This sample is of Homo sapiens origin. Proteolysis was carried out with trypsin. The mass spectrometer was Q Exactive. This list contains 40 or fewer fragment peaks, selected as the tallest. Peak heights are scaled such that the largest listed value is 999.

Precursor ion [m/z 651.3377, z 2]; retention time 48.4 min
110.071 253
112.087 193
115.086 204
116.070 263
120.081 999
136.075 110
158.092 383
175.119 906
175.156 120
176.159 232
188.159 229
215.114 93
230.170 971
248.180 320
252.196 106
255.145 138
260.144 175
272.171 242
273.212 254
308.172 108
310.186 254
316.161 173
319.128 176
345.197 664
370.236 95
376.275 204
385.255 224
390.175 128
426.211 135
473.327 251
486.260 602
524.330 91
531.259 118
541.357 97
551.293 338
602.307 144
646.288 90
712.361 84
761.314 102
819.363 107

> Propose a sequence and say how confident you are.
[TMT6plex]-N[Deamidated]ADDDRIPR
How sure: near certain

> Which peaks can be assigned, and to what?
175.119 = y1 | 272.171 = y2 | 385.255 = y3 | 541.357 = y4 | 345.197 = b1 | 531.259 = b3 | 646.288 = b4 | 761.314 = b5 | 158.092 = y1-17 | 255.145 = y2-17 | 524.330 = y4-17 | 112.087 = R-17 immonium | 230.170 = cleaved tag